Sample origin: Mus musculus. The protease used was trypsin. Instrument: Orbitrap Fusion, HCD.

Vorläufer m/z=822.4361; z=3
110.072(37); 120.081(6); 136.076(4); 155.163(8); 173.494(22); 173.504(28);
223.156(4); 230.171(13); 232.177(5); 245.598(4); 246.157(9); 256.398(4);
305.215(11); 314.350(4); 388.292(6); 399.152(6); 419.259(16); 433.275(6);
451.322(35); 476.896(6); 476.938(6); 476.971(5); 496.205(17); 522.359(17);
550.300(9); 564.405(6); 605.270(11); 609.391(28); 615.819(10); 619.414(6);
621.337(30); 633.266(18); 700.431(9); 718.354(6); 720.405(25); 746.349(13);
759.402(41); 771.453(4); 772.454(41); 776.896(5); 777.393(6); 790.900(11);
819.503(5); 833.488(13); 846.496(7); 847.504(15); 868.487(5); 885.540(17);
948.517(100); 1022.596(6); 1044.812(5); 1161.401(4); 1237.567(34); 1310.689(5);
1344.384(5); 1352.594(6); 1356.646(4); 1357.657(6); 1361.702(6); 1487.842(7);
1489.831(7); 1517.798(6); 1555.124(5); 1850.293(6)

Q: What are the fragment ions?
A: {"110.072": "imm(H)", "136.076": "imm(Y)", "305.215": "cleaved tag", "399.152": "internal PDAD", "419.259": "b1", "451.322": "y1", "496.205": "internal PPDAD", "522.359": "y2", "550.300": "b2", "609.391": "y3", "621.337": "b3", "633.266": "internal PPDADH", "720.405": "b4", "759.402": "y11 2+", "772.454": "y4", "833.488": "b5", "885.540": "y5", "948.517": "b6", "1022.596": "y6", "1310.689": "b10-H2O", "1517.798": "y11"}

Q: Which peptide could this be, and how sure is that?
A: [TMTpro]-NMAVLDPPDADHLYSAK[TMTpro]
Estimated probability: 99%
Probable second peptide in the scan: [TMTpro]-GPQLFHMDPSGTFVQC[Carbamidomethyl]DAR, charge 3, m/z 823.07; its peaks: y2 246.157, b4 700.431, b5 847.504, y11 1237.567, y12 1352.594